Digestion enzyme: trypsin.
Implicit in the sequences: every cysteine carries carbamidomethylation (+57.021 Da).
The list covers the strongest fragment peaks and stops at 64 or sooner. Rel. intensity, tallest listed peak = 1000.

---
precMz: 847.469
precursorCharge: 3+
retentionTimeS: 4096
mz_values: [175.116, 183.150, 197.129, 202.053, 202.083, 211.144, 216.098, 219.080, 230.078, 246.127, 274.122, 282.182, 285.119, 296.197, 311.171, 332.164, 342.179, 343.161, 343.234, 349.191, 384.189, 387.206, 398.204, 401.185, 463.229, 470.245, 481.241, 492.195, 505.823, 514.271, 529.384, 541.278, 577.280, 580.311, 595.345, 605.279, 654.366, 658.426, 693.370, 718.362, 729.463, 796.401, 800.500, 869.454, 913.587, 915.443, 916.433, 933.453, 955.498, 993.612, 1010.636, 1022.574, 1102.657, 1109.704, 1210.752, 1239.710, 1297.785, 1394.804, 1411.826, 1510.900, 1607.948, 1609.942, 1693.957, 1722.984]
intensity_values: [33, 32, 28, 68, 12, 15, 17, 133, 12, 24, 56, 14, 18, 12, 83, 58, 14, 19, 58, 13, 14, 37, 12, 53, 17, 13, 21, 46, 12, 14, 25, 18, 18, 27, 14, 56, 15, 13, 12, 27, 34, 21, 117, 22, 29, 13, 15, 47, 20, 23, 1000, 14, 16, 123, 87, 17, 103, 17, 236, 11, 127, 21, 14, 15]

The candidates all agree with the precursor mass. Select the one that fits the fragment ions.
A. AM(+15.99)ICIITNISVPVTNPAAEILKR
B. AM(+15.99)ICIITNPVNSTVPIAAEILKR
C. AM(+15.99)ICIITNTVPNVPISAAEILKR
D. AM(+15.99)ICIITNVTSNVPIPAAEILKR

B
The matched b and y ions number 12 for A, 20 for B, 12 for C and 14 for D.

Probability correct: 0.99
Annotation: 1010.636 y9, 1411.826 y13, 219.080 b2, 1607.948 y15, 1109.704 y10, 800.500 y7, 1297.785 y12, 1210.752 y11, 311.171 internal NPV, 332.164 b3, 605.279 b5, 274.122 internal IC, 933.453 b8, 492.195 b4, 387.206 internal ICI, 729.463 y6, 175.116 y1, 183.150 internal PI-CO, 913.587 y8, 197.129 internal PV, 718.362 b6, 529.384 y4, 246.127 internal IC-CO, 993.612 y9-NH3, 869.454 b8-CH4SO, 541.278 b5-CH4SO, 577.280 a5, 216.098 internal TN, 1394.804 y13-NH3, 916.433 b8-NH3, 654.366 b6-CH4SO, 211.144 internal PI, 282.182 internal PIA, 595.345 internal PIAAEI, 915.443 b8-H2O, 658.426 y5, 202.083 internal NS, 398.204 internal PVNS, 505.823 y9(2+), 1510.900 y14